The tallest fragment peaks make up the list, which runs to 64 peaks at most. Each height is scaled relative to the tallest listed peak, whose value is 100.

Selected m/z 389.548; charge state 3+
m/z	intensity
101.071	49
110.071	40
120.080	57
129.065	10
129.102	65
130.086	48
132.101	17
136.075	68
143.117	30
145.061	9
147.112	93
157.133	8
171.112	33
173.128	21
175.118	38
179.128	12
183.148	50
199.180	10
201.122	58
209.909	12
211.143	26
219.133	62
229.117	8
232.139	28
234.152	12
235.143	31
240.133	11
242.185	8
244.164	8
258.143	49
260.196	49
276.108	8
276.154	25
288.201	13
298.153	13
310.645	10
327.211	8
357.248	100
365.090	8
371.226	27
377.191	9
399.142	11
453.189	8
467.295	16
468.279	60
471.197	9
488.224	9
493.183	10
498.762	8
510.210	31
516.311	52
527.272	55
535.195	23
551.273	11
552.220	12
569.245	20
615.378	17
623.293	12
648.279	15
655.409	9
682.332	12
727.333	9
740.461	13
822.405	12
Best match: NM[Oxidation]HLGIQPLK (prob. 98%)
Modifications: oxidation on M2 | Elemental formula: C51H87N15O14S | Intensity explained: 36% | Backbone bonds with an ion: 7 of 9 | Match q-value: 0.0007
Matched peaks:
101.071	49	imm Q
110.071	40	imm H
120.080	57	n/a
129.065	10	n/a
129.102	65	y1-H2O
130.086	48	y1-NH3
132.101	17	n/a
136.075	68	n/a
143.117	30	n/a
145.061	9	n/a
147.112	93	y1
157.133	8	n/a
171.112	33	n/a
173.128	21	n/a
175.118	38	n/a
179.128	12	y3++
183.148	50	n/a
199.180	10	n/a
201.122	58	n/a
209.909	12	n/a
211.143	26	n/a
219.133	62	n/a
229.117	8	n/a
232.139	28	n/a
234.152	12	n/a
235.143	31	n/a
240.133	11	n/a
242.185	8	y2-H2O
244.164	8	n/a
258.143	49	n/a
260.196	49	y2
276.108	8	n/a
276.154	25	n/a
288.201	13	n/a
298.153	13	n/a
310.645	10	n/a
327.211	8	n/a
357.248	100	y3
365.090	8	n/a
371.226	27	n/a
377.191	9	n/a
399.142	11	b3
453.189	8	n/a
467.295	16	y4-H2O
468.279	60	y4-NH3
471.197	9	n/a
488.224	9	n/a
493.183	10	n/a
498.762	8	n/a
510.210	31	n/a
516.311	52	n/a
527.272	55	n/a
535.195	23	n/a
551.273	11	n/a
552.220	12	b5-NH3
569.245	20	b5
615.378	17	n/a
623.293	12	n/a
648.279	15	n/a
655.409	9	y6
682.332	12	b6
727.333	9	n/a
740.461	13	n/a
822.405	12	n/a

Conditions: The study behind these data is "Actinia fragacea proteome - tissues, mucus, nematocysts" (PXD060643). The sample under study is from Actinia fragacea. Sample details: extract: SDT buffer protein extract, trypsin digest. The digest was prepared with trypsin. Instrument = Q Exactive HF; fragmentation = HCD.